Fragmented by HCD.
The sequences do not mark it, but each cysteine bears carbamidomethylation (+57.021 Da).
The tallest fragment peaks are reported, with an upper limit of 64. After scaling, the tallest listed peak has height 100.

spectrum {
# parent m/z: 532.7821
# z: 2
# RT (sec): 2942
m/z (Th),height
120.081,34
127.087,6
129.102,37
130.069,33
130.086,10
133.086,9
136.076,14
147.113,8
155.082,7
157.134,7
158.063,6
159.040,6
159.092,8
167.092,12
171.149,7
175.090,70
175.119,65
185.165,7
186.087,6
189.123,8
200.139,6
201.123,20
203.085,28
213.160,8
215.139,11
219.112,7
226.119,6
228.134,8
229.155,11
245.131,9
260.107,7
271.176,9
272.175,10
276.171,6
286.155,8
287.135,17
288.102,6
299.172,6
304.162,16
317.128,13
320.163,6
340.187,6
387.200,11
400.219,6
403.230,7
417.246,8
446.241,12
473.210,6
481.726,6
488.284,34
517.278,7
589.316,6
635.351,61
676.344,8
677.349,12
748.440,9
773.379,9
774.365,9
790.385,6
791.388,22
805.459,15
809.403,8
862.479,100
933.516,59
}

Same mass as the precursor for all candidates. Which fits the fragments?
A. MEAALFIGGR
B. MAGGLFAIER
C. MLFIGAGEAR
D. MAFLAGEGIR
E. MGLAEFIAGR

MAGGLFAIER, listed as B. For the b and y ions, the match counts are 2 for A, 13 for B, 3 for C, 4 for D and 2 for E.

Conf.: secure
Ions assigned: imm. F = 120.081 | a2 = 175.090 | y1 = 175.119 | internal AGG = 186.087 | b2 = 203.085 | internal FA = 219.112 | internal GGL = 228.134 | b3 = 260.107 | y2-NH3 = 287.135 | internal AGGL = 299.172 | y2 = 304.162 | b4 = 317.128 | y3-NH3 = 400.219 | y7²⁺ = 403.230 | y3 = 417.246 | y4 = 488.284 | y5 = 635.351 | y6 = 748.440 | y7 = 805.459 | y8 = 862.479 | y9 = 933.516